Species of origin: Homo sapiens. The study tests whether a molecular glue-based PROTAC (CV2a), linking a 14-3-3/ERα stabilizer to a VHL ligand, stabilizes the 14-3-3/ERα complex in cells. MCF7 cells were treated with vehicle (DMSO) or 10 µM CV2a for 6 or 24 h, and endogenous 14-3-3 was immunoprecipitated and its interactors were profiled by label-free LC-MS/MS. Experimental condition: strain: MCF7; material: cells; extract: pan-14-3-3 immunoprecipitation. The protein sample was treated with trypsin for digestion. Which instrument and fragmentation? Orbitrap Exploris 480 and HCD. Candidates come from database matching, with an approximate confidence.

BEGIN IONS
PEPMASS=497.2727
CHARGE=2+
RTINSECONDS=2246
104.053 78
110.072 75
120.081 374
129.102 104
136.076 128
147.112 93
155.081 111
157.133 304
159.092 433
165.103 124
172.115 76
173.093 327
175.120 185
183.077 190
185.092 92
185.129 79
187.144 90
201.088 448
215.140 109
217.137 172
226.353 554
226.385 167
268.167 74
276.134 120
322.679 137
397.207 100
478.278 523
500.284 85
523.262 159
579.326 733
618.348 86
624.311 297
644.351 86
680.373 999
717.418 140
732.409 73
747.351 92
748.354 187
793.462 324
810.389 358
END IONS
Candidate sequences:
1) EALTTGFVR | 99%
PTMs: none; Molecular formula: C44H72N12O14; Error: +1.8 ppm; Matched intensity: 54%; Bond coverage: 5 of 8; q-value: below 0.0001; From protein: SH2 domain-containing protein 3A (SH2D3A, Q9BRG2); Residues: 533-541; Organism: Homo sapiens; Neutral mass: 992.531 Da; Order taken from the database: E1-A2, G6-V8
Fragment assignments: 175.120 (y1 +R), 478.278 (y4 +GFV), 579.326 (y5 +T), 680.373 (y6 +T), 793.462 (y7 +L), 201.088 (b2 +EA), 183.077 (b2-H2O), 397.207 (b4-H2O), 173.093 (a2), 157.133 (internal AL-CO), 185.129 (internal AL), 187.144 (internal LT-CO), 215.140 (internal LT), 120.081 (imm(F))